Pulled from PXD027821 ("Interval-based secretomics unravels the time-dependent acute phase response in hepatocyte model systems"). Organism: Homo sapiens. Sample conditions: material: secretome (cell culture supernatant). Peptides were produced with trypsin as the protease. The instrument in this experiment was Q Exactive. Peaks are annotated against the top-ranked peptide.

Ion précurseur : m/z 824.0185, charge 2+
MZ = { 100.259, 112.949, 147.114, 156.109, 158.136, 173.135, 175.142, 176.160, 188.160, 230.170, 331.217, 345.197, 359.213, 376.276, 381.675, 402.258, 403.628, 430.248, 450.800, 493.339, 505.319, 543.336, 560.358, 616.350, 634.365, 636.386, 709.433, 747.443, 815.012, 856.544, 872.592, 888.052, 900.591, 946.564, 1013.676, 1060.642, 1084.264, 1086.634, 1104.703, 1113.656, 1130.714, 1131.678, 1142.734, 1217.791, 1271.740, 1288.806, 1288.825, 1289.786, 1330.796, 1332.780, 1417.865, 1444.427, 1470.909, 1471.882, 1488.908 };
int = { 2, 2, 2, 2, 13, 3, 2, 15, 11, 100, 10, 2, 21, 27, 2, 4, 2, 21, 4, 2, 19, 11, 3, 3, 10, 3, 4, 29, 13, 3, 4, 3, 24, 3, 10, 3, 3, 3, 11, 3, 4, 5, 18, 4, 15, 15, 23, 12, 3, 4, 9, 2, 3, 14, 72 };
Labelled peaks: 376.28 [y1] | 505.32 [y2] | 634.37 [y3] | 747.44 [y4] | 1104.70 [y5] | 1217.79 [y6] | 1288.83 [y7] | 359.21 [b1] | 430.25 [b2] | 543.34 [b3] | 900.59 [b4] | 450.80 [b4++] | 1013.68 [b5] | 1142.73 [b6] | 636.39 [b7++] | 616.35 [y3-H2O] | 331.22 [a1] | 402.26 [a2] | 872.59 [a4] | 815.01 [precursor-H2O++] | 230.17 [cleaved tag]
Match: [TMT6plex]-EALK[TMT6plex]LEEK[TMT6plex], 99%
Molecular formula: C66[13C]12H134N13[15N]3O21
Error: +0.1 ppm
Intensity explained: 60%
Backbone bonds with an ion: 7 of 7
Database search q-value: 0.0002
From protein: Complement C3 (C3, P01024)
Residues whose order the peaks leave open: none